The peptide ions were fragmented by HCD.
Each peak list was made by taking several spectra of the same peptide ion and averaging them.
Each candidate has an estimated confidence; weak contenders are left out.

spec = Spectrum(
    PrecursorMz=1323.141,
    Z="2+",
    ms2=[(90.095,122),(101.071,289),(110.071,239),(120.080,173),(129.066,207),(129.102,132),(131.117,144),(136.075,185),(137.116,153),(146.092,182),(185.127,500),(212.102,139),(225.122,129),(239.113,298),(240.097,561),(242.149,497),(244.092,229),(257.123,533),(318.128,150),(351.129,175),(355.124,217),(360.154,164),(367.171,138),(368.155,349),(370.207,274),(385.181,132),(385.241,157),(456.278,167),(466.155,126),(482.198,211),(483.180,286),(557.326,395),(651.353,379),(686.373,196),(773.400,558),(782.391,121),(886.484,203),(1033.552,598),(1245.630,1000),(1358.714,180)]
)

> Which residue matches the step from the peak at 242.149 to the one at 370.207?
The gap comes to 128.058. The residue that fits is glutamine (Q), residue mass 128.059.

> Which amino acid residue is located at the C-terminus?
It is arginine (R).

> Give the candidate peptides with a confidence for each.
IQQQQDIDNGM(ox)LPDFISETASIR(+10)
Assignment confidence: firm

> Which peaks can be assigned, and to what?
immonium Q (101.071), immonium F (120.080), y1+ (185.127), b2-NH3+ (225.122), b2+ (242.149), int. QD (244.092), int. QQ (257.123), int. SET (318.128), int. PDF (360.154), b3+ (370.207), int. QQQ (385.181), y3+ (385.241), y4+ (456.278), y5+ (557.326), y6+ (686.373), y7+ (773.400), y8+ (886.484), y9+ (1033.552), y11+ (1245.630), y12+ (1358.714)

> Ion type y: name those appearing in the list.
y1, y3, y4, y5, y6, y7, y8, y9, y11 and y12.

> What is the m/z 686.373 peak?
At m/z 686.373: y6+, corresponding to the last 6 residues (ETASIR), charge 1+.

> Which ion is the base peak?
The m/z 1245.630 peak is y11+, meaning the last 11 residues (PDFISETASIR), charge 1+.